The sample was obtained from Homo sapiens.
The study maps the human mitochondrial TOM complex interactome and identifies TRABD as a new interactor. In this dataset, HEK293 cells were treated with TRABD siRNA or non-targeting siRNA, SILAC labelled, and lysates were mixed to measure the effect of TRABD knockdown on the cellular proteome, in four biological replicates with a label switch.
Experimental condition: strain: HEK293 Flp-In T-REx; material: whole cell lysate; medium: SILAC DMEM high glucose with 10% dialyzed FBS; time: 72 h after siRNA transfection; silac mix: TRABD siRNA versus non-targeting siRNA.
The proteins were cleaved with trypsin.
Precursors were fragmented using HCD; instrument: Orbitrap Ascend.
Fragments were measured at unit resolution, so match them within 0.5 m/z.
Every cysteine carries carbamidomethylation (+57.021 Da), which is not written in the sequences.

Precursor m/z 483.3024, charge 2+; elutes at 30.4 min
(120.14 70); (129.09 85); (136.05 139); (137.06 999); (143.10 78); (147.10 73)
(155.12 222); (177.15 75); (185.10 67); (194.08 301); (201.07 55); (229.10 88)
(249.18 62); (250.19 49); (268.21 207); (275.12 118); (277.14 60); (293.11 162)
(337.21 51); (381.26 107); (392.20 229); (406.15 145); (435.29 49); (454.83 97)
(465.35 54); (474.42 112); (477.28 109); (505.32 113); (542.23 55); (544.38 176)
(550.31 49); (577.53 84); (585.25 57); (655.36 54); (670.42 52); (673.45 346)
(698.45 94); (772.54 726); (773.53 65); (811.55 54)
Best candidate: GK[Label:13C(6)15N(2)]VEYLLK[Label:13C(6)15N(2)]
Estimated probability: 0.99
Molecular formula: C33[13C]12H76N6[15N]4O12
Calculated mass: 964.5928 Da
Mass error: -2.7 ppm
Matched intensity: 73%
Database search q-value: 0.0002
Protein: Chromobox protein homolog 1 (CBX1, P83916)
Observed mass: 964.590 Da
Residues the ladder does not order: none
Fragment annotation: {"y1": 155.12, "y2": 268.21, "y3": 381.26, "y4": 544.38, "y5": 673.45, "y5++": 337.21, "y6": 772.54, "y7++": 454.83, "b2": 194.08, "b3": 293.11, "b5": 585.25, "b6": 698.45, "b7": 811.55, "y1-H2O": 137.06, "y5-H2O": 655.36, "b2-NH3": 177.15, "b3-H2O": 275.12, "a6": 670.42, "precursor-H2O++": 474.42, "imm(Y)": 136.05, "y6 isotope": 773.53}